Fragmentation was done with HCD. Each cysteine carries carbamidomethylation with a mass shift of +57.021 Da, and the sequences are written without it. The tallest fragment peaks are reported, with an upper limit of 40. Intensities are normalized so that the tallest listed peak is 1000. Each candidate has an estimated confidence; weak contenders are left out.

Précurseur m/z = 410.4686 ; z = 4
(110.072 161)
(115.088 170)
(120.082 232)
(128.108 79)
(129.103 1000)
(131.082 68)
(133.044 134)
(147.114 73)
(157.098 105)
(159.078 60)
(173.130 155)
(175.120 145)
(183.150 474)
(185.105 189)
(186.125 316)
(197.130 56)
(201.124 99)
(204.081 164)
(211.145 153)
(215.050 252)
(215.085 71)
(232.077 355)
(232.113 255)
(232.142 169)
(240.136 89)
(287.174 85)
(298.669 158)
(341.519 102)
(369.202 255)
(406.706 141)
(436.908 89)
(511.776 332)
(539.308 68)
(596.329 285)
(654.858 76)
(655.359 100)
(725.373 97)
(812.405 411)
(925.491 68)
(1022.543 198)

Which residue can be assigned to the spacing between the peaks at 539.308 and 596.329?
The gap equals 57.021 and corresponds to glycine (G), which has a residue mass of 57.021.

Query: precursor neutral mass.
Evaluating 4 × (m/z − 1.00728) gives 1637.845 Da.

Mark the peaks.
* 110.072 = imm. H
* 131.082 = TG-CO internal
* 133.044 = imm. C(cam)
* 159.078 = TG internal
* 173.130 = VT-CO internal
* 175.120 = y1
* 183.150 = PI-CO internal
* 185.105 = y3²⁺
* 186.125 = GK internal
* 201.124 = VT internal
* 204.081 = a2
* 211.145 = PI internal
* 232.077 = b2
* 232.142 = y2
* 287.174 = TGK internal
* 298.669 = y6²⁺
* 341.519 = y10³⁺
* 369.202 = y3
* 406.706 = y8²⁺
* 436.908 = y13³⁺
* 511.776 = y10²⁺
* 539.308 = y5
* 596.329 = y6
* 654.858 = y13²⁺
* 655.359 = y13²⁺+i
* 725.373 = y7
* 812.405 = y8
* 925.491 = y9
* 1022.543 = y10

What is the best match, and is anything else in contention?
ACVTGKPISQ(+0.98)GGIHGR
Confidence: very high, 99%
Close rivals: none in contention